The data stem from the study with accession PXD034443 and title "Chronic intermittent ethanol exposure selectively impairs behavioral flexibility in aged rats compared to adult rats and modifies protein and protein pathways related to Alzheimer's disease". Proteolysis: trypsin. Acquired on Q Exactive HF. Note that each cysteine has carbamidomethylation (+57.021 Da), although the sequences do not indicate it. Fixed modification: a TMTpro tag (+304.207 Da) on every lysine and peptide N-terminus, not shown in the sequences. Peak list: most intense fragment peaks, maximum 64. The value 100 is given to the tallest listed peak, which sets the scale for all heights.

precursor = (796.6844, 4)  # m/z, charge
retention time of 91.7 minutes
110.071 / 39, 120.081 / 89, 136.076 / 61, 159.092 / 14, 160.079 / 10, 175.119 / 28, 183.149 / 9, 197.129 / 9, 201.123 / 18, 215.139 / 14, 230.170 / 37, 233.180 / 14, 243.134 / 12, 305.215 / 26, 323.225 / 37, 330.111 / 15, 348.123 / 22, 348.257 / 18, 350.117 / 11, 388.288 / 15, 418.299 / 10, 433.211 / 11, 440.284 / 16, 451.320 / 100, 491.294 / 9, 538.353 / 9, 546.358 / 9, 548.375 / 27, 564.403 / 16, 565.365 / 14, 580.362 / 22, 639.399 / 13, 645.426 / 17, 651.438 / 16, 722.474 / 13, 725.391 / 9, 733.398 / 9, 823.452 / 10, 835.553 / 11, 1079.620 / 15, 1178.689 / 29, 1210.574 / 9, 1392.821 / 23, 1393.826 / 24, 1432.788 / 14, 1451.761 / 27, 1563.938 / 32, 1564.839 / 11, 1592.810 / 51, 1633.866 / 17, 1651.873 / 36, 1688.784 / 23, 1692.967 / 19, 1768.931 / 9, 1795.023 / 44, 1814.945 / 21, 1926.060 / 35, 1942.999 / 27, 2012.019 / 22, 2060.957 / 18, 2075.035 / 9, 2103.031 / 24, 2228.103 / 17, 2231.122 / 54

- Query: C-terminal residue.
  Lysine, i.e. K.

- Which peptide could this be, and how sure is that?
  GFYNRPLSPDLSYQCFVLASLK
Posterior probability: 99%
Alternative assignments: none close

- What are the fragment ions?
  y1 at 451.320; y2 at 564.403; y3 at 651.438; y4 at 722.474; y5 at 835.553; b10 at 1451.761; b11 at 1564.839; b12 at 1651.873; b13 at 1814.945; b14 at 1942.999; b15 at 2103.031; b2-H2O at 491.294; b12-H2O at 1633.866; a15 at 2075.035; immonium F at 120.081; immonium Y at 136.076; whole tag at 305.215

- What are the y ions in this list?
  y1, y2, y3, y4 and y5.